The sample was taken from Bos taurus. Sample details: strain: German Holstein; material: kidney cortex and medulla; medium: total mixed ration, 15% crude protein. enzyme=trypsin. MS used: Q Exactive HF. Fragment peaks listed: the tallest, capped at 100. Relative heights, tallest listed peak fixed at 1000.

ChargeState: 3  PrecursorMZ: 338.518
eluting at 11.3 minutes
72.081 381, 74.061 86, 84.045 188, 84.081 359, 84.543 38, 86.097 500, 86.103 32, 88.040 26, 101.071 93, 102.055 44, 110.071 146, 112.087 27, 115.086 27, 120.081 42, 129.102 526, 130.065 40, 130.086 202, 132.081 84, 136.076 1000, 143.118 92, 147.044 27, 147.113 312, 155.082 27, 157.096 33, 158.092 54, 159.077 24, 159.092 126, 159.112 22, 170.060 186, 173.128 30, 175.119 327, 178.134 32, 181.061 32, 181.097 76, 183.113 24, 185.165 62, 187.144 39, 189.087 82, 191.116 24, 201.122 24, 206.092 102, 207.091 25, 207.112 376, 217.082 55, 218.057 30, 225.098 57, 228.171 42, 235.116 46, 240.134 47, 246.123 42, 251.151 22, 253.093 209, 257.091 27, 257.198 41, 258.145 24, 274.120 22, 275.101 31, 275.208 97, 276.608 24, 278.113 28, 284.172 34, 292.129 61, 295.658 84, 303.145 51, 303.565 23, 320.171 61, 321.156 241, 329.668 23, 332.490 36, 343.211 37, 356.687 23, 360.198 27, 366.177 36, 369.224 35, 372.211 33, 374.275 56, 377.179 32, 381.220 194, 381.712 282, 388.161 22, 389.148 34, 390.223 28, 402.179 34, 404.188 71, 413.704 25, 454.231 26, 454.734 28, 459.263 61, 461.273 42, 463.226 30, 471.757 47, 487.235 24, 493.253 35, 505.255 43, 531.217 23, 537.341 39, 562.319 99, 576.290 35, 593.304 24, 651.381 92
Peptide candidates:
#1 AYQNYVKK 0.99
PTMs: none
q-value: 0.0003
Protein match: Neprilysin (MME, E1BPL8)
Measured neutral mass: 1012.532 Da
Residues the ladder does not order: none
Assigned peaks:
| m/z | ion |
|---|---|
| 72.081 | V immonium |
| 74.061 | y1++ |
| 84.045 | Q-NH3 immonium |
| 84.081 | K-NH3 immonium |
| 101.071 | Q immonium |
| 129.102 | y1-H2O |
| 130.086 | y1-NH3 |
| 136.076 | Y immonium |
| 147.113 | y1 |
| 207.112 | a2 |
| 257.198 | y2-H2O |
| 275.208 | y2 |
| 374.275 | y3 |
| 377.179 | int. NYV |
| 381.712 | y6-NH3++ |
| 390.223 | y6++ |
| 471.757 | y7++ |
| 537.341 | y4 |
| 651.381 | y5 |